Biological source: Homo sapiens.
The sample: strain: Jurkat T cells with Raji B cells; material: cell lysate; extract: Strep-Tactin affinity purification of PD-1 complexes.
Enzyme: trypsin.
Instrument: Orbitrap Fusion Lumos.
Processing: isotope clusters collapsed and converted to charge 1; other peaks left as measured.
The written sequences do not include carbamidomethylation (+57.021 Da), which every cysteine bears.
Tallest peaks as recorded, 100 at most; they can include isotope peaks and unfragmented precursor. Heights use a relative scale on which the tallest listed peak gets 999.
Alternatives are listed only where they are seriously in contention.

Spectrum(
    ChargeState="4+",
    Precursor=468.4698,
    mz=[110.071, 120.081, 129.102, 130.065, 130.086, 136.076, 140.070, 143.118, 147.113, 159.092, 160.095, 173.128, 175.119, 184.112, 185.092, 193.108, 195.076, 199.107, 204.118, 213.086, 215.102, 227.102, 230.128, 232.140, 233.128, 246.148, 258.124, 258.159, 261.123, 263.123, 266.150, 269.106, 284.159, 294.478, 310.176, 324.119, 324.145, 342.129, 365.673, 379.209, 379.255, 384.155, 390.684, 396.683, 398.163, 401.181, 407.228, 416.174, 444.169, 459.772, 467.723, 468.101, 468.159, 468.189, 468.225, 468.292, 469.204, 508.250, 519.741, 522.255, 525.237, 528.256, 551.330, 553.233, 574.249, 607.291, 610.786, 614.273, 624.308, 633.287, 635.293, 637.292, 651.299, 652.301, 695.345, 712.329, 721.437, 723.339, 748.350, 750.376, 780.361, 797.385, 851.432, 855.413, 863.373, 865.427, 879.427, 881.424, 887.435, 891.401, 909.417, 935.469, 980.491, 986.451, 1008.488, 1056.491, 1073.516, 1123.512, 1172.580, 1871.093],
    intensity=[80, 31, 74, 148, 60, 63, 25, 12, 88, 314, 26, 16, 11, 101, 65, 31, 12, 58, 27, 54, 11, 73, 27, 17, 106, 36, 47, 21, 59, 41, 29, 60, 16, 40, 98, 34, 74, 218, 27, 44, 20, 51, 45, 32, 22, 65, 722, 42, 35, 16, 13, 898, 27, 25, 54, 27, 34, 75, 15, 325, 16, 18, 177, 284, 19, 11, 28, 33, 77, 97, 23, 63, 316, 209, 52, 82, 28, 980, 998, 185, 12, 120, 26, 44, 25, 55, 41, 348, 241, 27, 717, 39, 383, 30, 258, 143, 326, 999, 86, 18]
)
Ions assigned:
mz,ion
1123.512,b9
748.350,y6
723.339,b6
407.228,y3
909.417,b7
980.491,a8
881.424,a7
522.255,y4
651.299,y5
159.092,imm(W)
553.233,b4
1008.488,b8
342.129,int DPE
652.301,y5+i
233.128,int PY-CO
310.176,y2
633.287,y5-H2O
147.113,y1
110.071,imm(H)
129.102,y1-H2O
227.102,int PE
185.092,int DP-CO
401.181,int WVD
136.076,imm(Y)
269.106,b2
130.086,y1-NH3
261.123,int PY
199.107,int PE-CO
213.086,int DP
695.345,a6
258.124,int AW
416.174,b3
324.119,int DPE-H2O
120.081,imm(F)
610.786,b10^2
204.118,y3^2
365.673,y6-H2O^2
891.401,b7-H2O
230.128,int AW-CO
160.095,imm(W)+i
863.373,y7
398.163,b3-H2O
525.237,a4
215.102,int VD
Putative peptide: HMFHVAWVDPEDPYK (prob. 99%)
PTMs: none
Formula: C88H119N21O23S
Calculated mass: 1869.8508 Da
Mass error: -0.4 ppm
Protein: Acetyl-CoA carboxylase 1 (ACACA, Q13085)
Observed mass: 1869.850 Da
Order not fixed by the main ion series: H1-M2, V5-A6